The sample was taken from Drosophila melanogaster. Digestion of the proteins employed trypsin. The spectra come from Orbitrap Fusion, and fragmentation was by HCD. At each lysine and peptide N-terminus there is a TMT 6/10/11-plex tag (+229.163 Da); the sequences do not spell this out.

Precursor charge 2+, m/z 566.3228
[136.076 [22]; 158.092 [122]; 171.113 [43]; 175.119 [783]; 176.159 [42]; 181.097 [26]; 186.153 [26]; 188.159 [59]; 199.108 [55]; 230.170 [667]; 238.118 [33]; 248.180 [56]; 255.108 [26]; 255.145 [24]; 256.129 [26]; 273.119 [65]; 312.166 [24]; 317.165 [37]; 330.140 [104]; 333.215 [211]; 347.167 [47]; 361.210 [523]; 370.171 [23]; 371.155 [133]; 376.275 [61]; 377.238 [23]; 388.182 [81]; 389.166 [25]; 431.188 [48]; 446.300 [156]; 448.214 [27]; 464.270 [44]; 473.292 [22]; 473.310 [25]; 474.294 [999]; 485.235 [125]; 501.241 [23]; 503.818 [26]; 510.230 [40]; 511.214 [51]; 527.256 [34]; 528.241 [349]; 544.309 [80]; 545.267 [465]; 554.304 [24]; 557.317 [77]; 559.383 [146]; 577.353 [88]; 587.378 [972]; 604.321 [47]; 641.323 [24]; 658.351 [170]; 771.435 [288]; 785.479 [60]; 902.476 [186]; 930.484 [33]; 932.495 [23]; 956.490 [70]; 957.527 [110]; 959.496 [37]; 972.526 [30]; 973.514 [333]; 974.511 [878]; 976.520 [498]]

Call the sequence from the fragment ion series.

In neutral form, the 2+ precursor at m/z 566.3228 has a mass of 1130.631 Da.

y series read C-terminus first; origin at water plus a proton (19.018):
y1 175.119: +156.101 = R
y3 347.167: +172.048 = a gap (could be D + G, in either order)
y4 448.214: +101.047 = T
y5 545.267: +97.053 = P
y6 658.351: +113.084 = L/I
y7 771.435: +113.084 = L/I
How far from the last y ion to MH+? 360.20 = M with the terminal +229.16

The b series goes from the N-terminus, and its starting value is a proton (1.007):
b1 361.210: +360.203 = M with the terminal +229.16
b2 474.294: +113.084 = L/I
b3 587.378: +113.084 = L/I
b5 785.479: +198.101 = a gap (could be P + T, in either order)
b7 957.527: +172.048 = a gap (could be D + G, in either order)
The last b ion falls 156.10 short of MH+ minus water, which corresponds to R

These steps get as far as MLLPT<gap 172.048>R, leaving the gaps open. L is written for L/I.

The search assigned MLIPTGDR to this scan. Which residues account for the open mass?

Gap 172.048 -> GD (172.048)
The whole peptide comes to 1130.632 Da, against 1130.631 measured.

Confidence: firm, 99%
Assigned peaks: 474.294 b(2), 587.378 b(3), 175.119 y(1), 230.170 tag ion, 361.210 b(1), 545.267 y(5), 528.241 y(5)-17, 771.435 y(7), 333.215 a(1), 658.351 y(6), 446.300 a(2), 559.383 a(3), 371.155 internal PTGD, 158.092 y(1)-17, 957.527 b(7), 330.140 y(3)-17, 557.317 prec-18^2+, 273.119 y(2)-17, 785.479 b(5), 199.108 internal PT, 431.188 y(4)-17, 347.167 y(3), 171.113 internal PT-28, 527.256 y(5)-18, 238.118 internal PTG-18, 448.214 y(4), 181.097 internal PT-18, 256.129 internal PTG, 641.323 y(6)-17